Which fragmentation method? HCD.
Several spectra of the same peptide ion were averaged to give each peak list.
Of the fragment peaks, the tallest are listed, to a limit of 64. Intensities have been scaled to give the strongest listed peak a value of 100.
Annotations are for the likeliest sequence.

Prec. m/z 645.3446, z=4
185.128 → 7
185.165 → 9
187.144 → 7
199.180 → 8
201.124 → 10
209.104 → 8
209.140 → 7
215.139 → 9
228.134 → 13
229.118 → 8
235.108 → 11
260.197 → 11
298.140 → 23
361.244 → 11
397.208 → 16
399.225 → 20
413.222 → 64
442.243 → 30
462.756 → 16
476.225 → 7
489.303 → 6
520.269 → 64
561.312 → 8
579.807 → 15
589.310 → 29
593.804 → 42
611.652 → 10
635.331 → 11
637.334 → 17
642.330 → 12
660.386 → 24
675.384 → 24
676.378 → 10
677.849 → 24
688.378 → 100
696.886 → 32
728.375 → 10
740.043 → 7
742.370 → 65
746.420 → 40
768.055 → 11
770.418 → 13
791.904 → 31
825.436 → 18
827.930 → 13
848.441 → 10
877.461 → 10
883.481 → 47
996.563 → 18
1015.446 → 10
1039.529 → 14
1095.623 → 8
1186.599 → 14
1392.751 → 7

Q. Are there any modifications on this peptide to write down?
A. No, none to report.

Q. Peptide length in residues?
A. 22 residues long.

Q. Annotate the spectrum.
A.
ion	m/z
y_2	260.197
y_3	361.244
y_4	489.303
y_5	675.384
y_6	746.420
y_7	883.481
y_7²⁺	442.243
y_8	996.563
y_9	1095.623
y_12	1392.751
y_12²⁺	696.886
y_13²⁺	770.418
y_14²⁺	827.930
y_15²⁺	877.461
b_4	476.225
b_5	589.310
b_6	688.378
b_7	825.436
b_7²⁺	413.222
b_8²⁺	462.756
b_9	1039.529
b_9²⁺	520.269
b_10	1186.599
b_10²⁺	593.804
b_11²⁺	642.330
b_12²⁺	677.849
b_13²⁺	742.370
b_14²⁺	791.904
b_15²⁺	848.441
b_16³⁺	611.652
b_17³⁺	635.331
b_19³⁺	740.043
a_5	561.312
a_6	660.386
int TL-CO	187.144
int EV-CO	201.124
int HA	209.104
int TL	215.139
int EV	229.118
int PAE	298.140
int PAEV	397.208
y_5 M+1	676.378

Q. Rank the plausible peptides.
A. GRDFIVHVDFPAEVIHAWQTLK - confident, 99%

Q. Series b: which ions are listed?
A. b4, b5, b6, b7, b8, b9, b10, b11, b12, b13, b14, b15, b16, b17 and b19.

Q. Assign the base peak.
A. Identity of m/z 688.378: b_6 - the first 6 residues (GRDFIV), charge 1+.

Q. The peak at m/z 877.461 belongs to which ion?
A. The annotation at m/z 877.461 is y_15²⁺, which stands for the last 15 residues (VDFPAEVIHAWQTLK), charge 2+.

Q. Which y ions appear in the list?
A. y2, y3, y4, y5, y6, y7, y8, y9, y12, y13, y14 and y15.